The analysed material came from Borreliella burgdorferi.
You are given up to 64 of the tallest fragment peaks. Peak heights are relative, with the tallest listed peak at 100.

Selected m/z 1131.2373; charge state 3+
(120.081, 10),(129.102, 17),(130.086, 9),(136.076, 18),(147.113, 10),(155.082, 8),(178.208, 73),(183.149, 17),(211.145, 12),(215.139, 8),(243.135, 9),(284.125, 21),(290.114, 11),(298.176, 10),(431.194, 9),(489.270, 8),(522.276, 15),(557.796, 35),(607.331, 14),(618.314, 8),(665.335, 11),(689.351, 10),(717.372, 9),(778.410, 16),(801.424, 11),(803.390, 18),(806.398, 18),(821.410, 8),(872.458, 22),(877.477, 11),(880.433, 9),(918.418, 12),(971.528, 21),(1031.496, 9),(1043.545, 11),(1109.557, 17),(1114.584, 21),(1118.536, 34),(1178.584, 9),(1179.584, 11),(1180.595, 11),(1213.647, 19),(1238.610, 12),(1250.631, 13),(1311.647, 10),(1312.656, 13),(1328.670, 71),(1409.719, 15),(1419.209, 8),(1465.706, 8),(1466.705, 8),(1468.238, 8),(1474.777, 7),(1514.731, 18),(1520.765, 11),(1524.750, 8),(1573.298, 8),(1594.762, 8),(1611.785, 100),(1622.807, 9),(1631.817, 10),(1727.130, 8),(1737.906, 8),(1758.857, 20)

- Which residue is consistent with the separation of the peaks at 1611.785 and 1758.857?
  It works out to 147.072, which fits phenylalanine (F) (residue mass 147.068).

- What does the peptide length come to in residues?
  A total of 31 residues.

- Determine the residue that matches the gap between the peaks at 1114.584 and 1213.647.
  Measured gap 99.063 versus residue mass 99.068: a match to valine (V).

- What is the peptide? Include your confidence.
  1) ELPKESVM[Oxidation]LAVYGSLFPGEPISIDNAENDLK [very high, 99%]

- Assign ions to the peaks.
  147.113 y1, 489.270 y4, 618.314 y5, 689.351 y6, 803.390 y7, 918.418 y8, 1031.496 y9, 1118.536 y10, 1328.670 y12, 1514.731 y14, 1611.785 y15, 806.398 y15++, 1758.857 y16, 1631.817 y30++, 243.135 b2, 1043.545 b9, 522.276 b9++, 1114.584 b10, 557.796 b10++, 1213.647 b11, 607.331 b11++, 717.372 b13++, 1520.765 b14, 129.102 y1-H2O, 130.086 y1-NH3, 1311.647 y12-NH3, 1594.762 y15-NH3, 215.139 a2, 155.082 int. PG, 183.149 int. LP-CO, 211.145 int. LP, 284.125 int. PGE, 298.176 int. PIS, 431.194 int. FPGE, 120.081 imm F, 136.076 imm Y, 1312.656 y12-NH3 iso1

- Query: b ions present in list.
  b2, b9, b10, b11, b13 and b14.